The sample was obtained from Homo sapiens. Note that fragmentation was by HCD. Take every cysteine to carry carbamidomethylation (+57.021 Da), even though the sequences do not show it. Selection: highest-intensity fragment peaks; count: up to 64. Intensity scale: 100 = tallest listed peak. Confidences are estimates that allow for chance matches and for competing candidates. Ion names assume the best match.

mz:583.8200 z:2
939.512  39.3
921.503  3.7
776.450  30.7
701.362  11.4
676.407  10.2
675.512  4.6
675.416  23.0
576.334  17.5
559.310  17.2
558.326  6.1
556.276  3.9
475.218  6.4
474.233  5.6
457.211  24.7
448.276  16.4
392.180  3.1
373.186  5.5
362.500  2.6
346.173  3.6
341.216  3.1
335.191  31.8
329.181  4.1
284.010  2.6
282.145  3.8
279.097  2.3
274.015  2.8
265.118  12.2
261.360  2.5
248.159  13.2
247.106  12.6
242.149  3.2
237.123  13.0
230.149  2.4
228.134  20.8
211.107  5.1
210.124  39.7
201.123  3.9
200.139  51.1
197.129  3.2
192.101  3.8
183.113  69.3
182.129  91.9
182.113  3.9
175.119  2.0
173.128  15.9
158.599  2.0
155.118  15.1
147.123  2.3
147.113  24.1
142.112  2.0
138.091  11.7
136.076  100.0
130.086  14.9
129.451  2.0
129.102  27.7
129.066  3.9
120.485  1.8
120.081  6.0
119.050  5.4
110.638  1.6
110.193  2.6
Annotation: 147.113 -> y1, 248.159 -> y2, 335.191 -> y3, 448.276 -> y4, 576.334 -> y5, 776.450 -> y7, 939.512 -> y8, 228.134 -> b2, 129.102 -> y1-18, 130.086 -> y1-17, 230.149 -> y2-18, 558.326 -> y5-18, 559.310 -> y5-17, 921.503 -> y8-18, 210.124 -> b2-18, 211.107 -> b2-17, 373.186 -> b3-18, 474.233 -> b4-18, 475.218 -> b4-17, 701.362 -> b6-18, 200.139 -> a2, 173.128 -> int. TV-28, 183.113 -> int. TV-18, 201.123 -> int. TV, 237.123 -> int. YT-28, 242.149 -> int. QI, 247.106 -> int. YT-18, 265.118 -> int. YT, 329.181 -> int. TVQ, 341.216 -> int. VQI, 136.076 -> imm Y
Proposed peptide: QVYTVQISTK - 0.90
Formula: C52H87N13O17
Backbone bonds with an ion: 7 of 9
From protein: Tissue factor (F3, P13726)
Species: Homo sapiens
Residues the ladder does not order: Q1-V2, T4-V5